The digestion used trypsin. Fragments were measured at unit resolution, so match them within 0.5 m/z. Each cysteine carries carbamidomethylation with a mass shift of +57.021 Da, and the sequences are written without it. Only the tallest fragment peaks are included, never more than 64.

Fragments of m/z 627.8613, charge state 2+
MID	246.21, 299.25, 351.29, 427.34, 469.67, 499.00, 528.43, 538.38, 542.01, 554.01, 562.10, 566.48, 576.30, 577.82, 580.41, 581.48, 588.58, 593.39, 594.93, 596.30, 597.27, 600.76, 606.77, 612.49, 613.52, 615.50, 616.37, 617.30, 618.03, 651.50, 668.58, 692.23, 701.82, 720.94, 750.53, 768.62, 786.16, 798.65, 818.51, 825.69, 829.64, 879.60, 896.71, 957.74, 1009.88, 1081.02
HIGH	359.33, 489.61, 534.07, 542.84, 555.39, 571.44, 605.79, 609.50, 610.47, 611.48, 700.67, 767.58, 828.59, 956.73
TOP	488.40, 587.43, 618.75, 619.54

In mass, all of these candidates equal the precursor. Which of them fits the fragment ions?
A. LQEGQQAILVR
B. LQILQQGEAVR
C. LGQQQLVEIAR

LGQQQLVEIAR (C).

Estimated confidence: firm
Ions assigned: 246.21 y2; 359.33 y3; 488.40 y4; 587.43 y5; 700.67 y6; 828.59 y7; 956.73 y8; 571.44 y10^2; 299.25 b3; 427.34 b4; 555.39 b5; 668.58 b6; 767.58 b7; 896.71 b8; 534.07 y9-H2O^2; 538.38 b5-NH3; 651.50 b6-NH3; 750.53 b7-NH3; 879.60 b8-NH3; 618.75 prec-H2O^2; 588.58 y5 13C; 701.82 y6 13C; 768.62 b7 13C; 829.64 y7 13C; 957.74 y8 13C